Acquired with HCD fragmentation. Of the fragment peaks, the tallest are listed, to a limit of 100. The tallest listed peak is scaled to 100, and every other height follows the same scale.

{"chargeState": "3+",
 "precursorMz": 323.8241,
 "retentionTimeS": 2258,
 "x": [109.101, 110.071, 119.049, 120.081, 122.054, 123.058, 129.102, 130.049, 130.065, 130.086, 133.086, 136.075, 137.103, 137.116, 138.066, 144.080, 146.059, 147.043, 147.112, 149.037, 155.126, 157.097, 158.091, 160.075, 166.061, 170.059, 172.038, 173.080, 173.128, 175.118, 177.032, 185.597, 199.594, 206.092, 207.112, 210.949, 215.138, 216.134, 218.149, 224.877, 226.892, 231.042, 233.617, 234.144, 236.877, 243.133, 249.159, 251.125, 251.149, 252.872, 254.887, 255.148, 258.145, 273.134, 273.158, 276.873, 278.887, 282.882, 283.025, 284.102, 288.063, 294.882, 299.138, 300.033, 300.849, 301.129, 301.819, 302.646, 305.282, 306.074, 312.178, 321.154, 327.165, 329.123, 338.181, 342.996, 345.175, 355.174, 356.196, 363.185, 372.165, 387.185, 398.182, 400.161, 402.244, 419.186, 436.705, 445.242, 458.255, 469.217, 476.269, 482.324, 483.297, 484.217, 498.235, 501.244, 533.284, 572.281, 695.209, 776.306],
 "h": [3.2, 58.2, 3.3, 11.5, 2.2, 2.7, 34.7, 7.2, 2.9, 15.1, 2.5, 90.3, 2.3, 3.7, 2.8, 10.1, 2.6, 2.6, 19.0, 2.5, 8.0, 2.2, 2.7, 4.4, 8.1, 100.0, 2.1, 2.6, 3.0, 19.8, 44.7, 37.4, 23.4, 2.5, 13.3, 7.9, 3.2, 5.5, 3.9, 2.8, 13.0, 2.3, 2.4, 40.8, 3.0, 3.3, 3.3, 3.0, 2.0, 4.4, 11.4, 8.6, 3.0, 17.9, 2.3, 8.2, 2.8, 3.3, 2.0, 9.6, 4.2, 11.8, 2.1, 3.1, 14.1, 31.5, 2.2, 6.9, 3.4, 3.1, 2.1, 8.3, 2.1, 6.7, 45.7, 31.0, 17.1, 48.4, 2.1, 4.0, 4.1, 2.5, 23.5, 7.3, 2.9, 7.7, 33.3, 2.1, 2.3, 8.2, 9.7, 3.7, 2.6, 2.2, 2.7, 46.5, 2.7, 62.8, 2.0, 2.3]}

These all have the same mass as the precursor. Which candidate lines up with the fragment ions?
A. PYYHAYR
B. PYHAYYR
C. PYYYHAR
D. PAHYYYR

Option: B; peptide: PYHAYYR.

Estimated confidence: firm, 99%
Fragment matches:
110.071	imm(H)
136.075	imm(Y)
158.091	y1-NH3
175.118	y1
199.594	b3 2+
251.125	y3 2+
321.154	y2-NH3
338.181	y2
355.174	y5 2+
372.165	internal-YHA
398.182	b3
436.705	y6 2+
469.217	b4
484.217	y3-NH3
501.244	y3
572.281	y4